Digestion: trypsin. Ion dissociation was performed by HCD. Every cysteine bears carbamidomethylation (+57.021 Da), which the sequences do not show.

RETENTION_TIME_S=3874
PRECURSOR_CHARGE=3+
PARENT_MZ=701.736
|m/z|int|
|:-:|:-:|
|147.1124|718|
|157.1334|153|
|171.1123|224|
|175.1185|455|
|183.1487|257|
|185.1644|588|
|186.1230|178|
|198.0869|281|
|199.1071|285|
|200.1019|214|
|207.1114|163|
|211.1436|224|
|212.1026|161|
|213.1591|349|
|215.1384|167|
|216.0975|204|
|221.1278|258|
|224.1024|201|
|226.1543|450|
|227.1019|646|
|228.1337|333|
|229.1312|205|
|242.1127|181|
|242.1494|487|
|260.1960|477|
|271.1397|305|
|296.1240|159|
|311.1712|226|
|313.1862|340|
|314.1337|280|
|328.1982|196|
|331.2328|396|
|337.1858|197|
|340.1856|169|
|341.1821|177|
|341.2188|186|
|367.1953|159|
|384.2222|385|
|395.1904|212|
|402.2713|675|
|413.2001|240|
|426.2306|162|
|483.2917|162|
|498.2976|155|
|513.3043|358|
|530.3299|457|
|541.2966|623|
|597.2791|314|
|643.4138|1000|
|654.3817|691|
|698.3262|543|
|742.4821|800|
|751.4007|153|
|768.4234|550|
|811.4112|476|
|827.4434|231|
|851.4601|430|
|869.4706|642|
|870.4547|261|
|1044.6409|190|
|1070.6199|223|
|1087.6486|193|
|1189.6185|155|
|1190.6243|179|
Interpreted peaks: -
Likeliest peptide: not identified
Precursor neutral mass: 2102.186 Da